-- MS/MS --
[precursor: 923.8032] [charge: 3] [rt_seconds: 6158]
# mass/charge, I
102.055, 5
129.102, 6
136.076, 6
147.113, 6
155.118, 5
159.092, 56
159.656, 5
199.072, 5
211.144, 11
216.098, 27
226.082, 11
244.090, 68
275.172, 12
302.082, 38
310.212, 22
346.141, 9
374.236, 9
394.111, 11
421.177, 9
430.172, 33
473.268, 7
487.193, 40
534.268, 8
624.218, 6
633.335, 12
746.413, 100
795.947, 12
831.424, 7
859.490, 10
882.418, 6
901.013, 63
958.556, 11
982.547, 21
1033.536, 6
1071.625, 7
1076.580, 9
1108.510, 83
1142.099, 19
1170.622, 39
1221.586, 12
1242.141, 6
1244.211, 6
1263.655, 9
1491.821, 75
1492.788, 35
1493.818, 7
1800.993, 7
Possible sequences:
- NEWGMSTYPLVPGHEIVGVVTEVGAK, near certain
Matched intensity: 72%
Bond coverage: 14 of 25
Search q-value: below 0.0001
Protein: Cinnamyl alcohol dehydrogenase 8 (CAD8, Q02972)
Location: 55-80
Neutral mass: 2768.388 Da
Stretches of unproven order: N1-E2, S6-T7, P9-L10, P12-E15, G18-E22, G24-A25
Labelled peaks: Imm-E 102.055; y1-H2O 129.102; Imm-Y 136.076; y1 147.113; Imm-W 159.092; internal-PL 211.144; a2 216.098; b2-H2O 226.082; b2 244.090; y3 275.172; internal-PLV 310.212; y4 374.236; b3 430.172; b4 487.193; internal-PGHEI 534.268; internal-PGHEIV 633.335; y15++ 746.413; y16++ 795.947; y9 859.490; y18++ 901.013; y10 958.556; y19++ 982.547; y11 1071.625; y21++ 1076.580; y22++ 1142.099; y23++ 1170.622; y24++ 1263.655; y15 1491.821

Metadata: Source organism: Arabidopsis thaliana. Sample conditions: strain: Columbia-0; genotype: wild type. Proteolysis: trypsin. Data were collected with HCD fragmentation on Q Exactive HF.